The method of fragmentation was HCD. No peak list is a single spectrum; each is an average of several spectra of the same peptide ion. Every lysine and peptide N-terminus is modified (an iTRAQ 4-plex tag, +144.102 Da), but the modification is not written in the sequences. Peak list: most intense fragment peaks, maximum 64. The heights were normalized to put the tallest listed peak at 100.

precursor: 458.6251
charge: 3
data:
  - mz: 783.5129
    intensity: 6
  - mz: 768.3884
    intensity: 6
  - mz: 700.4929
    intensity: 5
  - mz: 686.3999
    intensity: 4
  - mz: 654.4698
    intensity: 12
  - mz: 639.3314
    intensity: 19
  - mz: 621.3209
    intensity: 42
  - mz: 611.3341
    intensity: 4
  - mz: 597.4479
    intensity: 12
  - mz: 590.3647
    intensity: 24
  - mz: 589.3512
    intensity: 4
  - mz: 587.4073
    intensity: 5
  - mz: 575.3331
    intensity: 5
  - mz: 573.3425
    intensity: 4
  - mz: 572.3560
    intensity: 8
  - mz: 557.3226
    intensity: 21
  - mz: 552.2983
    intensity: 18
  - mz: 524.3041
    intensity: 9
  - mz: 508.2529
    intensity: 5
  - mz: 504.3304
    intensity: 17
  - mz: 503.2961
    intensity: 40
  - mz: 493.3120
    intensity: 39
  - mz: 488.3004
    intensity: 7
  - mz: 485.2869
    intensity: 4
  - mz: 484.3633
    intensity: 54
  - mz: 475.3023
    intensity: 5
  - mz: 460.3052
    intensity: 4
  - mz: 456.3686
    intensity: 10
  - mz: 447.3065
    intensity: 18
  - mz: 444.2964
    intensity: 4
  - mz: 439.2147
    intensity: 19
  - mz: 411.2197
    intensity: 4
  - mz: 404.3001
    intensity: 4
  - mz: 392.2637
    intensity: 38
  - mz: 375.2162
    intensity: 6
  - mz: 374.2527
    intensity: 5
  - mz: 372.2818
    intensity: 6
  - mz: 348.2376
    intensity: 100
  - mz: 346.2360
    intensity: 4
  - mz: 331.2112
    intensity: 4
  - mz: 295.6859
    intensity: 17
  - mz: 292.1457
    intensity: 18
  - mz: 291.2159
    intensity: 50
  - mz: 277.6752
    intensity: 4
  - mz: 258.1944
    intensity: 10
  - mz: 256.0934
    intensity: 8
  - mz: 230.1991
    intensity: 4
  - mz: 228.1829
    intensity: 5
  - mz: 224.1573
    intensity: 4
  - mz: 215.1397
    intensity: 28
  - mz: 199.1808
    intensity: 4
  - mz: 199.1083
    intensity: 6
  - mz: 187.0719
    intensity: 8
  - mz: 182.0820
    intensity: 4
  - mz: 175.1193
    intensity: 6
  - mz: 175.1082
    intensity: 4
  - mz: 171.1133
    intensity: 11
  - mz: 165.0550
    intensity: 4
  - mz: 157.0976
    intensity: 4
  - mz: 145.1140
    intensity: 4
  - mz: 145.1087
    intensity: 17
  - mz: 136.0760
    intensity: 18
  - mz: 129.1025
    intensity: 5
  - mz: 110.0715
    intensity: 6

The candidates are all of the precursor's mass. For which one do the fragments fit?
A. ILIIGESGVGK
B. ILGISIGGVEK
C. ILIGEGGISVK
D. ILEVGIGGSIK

A
Matched b and y ions per candidate: 10 for A, 2 for B, 3 for C and 3 for D.

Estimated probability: 99%
Peaks accounted for:
  129.1025 int(GV-CO)
  145.1087 tag ion
  157.0976 int(GV)
  171.1133 int(IG)
  187.0719 int(GE)
  224.1573 y3++
  230.1991 a1
  258.1944 b1
  291.2159 y1
  331.2112 y2-NH3
  348.2376 y2
  447.3065 y3
  456.3686 a3
  484.3633 b3
  504.3304 y4
  597.4479 b4
  654.4698 b5
  783.5129 b6